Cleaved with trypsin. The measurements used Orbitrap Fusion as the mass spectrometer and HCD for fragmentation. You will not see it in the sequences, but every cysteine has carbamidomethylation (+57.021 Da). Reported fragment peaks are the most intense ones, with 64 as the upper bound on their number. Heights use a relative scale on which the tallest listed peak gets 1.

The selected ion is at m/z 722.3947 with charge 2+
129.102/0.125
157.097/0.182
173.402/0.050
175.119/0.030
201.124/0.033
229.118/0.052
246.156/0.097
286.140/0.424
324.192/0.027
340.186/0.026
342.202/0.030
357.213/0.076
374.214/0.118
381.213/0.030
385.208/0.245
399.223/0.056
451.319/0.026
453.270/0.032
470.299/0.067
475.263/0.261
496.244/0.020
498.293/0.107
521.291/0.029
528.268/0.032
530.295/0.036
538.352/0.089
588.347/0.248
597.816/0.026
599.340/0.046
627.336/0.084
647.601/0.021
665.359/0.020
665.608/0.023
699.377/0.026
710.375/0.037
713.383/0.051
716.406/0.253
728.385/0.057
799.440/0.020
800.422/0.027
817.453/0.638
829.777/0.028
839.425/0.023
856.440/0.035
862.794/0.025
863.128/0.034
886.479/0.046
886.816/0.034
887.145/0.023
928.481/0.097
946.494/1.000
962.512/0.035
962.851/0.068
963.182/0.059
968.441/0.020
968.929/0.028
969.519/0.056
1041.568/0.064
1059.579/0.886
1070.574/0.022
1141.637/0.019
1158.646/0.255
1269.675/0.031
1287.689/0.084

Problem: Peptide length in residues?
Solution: Number of residues: 13.

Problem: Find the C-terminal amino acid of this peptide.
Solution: It is arginine (R).

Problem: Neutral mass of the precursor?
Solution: From (m/z − 1.00728) × 2 we get 1442.775 Da.

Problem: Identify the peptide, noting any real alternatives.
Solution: GVEVLETQLTQAR, 0.99

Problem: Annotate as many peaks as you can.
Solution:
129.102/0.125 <a2>
157.097/0.182 <b2>
173.402/0.050 <?>
175.119/0.030 <y1>
201.124/0.033 <VE-CO internal>
229.118/0.052 <VE internal>
246.156/0.097 <y2>
286.140/0.424 <b3>
324.192/0.027 <EVL-H2O internal>
340.186/0.026 <?>
342.202/0.030 <EVL internal>
357.213/0.076 <a4>
374.214/0.118 <y3>
381.213/0.030 <?>
385.208/0.245 <b4>
399.223/0.056 <?>
451.319/0.026 <?>
453.270/0.032 <?>
470.299/0.067 <a5>
475.263/0.261 <y4>
496.244/0.020 <?>
498.293/0.107 <b5>
521.291/0.029 <y9-H2O++>
528.268/0.032 <?>
530.295/0.036 <y9++>
538.352/0.089 <?>
588.347/0.248 <y5>
597.816/0.026 <?>
599.340/0.046 <a6>
627.336/0.084 <b6>
647.601/0.021 <?>
665.359/0.020 <?>
665.608/0.023 <?>
699.377/0.026 <y6-NH3>
710.375/0.037 <b7-H2O>
713.383/0.051 <prec-H2O++>
716.406/0.253 <y6>
728.385/0.057 <b7>
799.440/0.020 <y7-H2O>
800.422/0.027 <y7-NH3>
817.453/0.638 <y7>
829.777/0.028 <?>
839.425/0.023 <?>
856.440/0.035 <b8>
862.794/0.025 <?>
863.128/0.034 <?>
886.479/0.046 <?>
886.816/0.034 <?>
887.145/0.023 <?>
928.481/0.097 <y8-H2O>
946.494/1.000 <y8>
962.512/0.035 <?>
962.851/0.068 <?>
963.182/0.059 <?>
968.441/0.020 <?>
968.929/0.028 <?>
969.519/0.056 <b9>
1041.568/0.064 <y9-H2O>
1059.579/0.886 <y9>
1070.574/0.022 <b10>
1141.637/0.019 <?>
1158.646/0.255 <y10>
1269.675/0.031 <b12>
1287.689/0.084 <y11>

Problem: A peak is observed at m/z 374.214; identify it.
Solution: The peak at m/z 374.214 belongs to y3, i.e. the last 3 residues (QAR), charge 1+.